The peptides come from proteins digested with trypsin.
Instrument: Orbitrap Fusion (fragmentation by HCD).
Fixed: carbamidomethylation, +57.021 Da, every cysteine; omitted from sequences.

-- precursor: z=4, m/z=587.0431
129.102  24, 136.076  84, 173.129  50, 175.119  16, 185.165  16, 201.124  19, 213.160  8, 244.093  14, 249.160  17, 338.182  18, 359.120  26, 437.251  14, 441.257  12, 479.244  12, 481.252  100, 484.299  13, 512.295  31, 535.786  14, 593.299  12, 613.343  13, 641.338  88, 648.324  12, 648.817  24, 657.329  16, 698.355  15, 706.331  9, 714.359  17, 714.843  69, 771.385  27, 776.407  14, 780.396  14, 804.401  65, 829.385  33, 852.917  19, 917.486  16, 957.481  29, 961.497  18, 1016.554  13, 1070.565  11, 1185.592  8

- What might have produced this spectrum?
  GRLNAEYIDQDIKDNYVYR
Reliability: 99%

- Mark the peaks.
  641.338 b6+ | 136.076 Imm-Y | 714.843 y11++ | 804.401 b7+ | 829.385 y6+ | 512.295 b5+ | 957.481 y7+ | 771.385 y12++ | 359.120 internal DQD | 648.817 y10-NH3++ | 852.917 y13++ | 338.182 y2+ | 714.359 y5+ | 917.486 b8+ | 657.329 y10++ | 175.119 y1+ | 437.251 y3+ | 244.093 internal DQ | 535.786 y8++ | 776.407 a7+ | 484.299 a5+ | 613.343 a6+ | 479.244 y7++ | 441.257 b4+ | 593.299 y9++ | 648.324 y10-H2O++ | 1070.565 y8+ | 706.331 y11-NH3++ | 1185.592 y9+

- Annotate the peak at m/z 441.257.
  At m/z 441.257: b4+, corresponding to the first 4 residues (GRLN), charge 1+.